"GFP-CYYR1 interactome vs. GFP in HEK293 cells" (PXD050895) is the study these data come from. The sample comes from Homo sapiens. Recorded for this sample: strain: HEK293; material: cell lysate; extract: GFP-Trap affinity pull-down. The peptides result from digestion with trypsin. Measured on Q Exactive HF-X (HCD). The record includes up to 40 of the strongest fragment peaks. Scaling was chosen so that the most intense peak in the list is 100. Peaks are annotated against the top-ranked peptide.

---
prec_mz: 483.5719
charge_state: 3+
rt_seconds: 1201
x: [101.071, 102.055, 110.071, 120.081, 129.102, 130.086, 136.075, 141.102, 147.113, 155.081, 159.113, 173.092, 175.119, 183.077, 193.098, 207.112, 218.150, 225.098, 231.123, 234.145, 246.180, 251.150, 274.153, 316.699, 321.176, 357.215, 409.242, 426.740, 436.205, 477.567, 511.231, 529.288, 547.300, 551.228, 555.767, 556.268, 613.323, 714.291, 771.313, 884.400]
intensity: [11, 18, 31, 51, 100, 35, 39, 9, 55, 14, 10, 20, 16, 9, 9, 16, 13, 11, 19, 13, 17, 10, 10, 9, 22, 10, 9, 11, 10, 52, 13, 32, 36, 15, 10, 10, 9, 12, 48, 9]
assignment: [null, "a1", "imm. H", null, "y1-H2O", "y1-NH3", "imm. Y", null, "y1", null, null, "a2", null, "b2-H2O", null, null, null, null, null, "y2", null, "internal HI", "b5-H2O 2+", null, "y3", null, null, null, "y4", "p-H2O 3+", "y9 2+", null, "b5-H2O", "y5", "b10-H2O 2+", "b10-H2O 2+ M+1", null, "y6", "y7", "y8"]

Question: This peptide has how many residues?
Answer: Length: 13 residues.

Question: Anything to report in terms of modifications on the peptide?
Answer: No, none to report.

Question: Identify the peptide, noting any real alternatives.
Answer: EAVKHIGYDDSSK - confident, 99%

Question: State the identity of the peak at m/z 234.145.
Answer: The peak at m/z 234.145 is y2: the last 2 residues (SK), charge 1+.

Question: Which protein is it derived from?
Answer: S-adenosylmethionine synthase isoform type-2 (MAT2A, P31153), residues 85 to 97.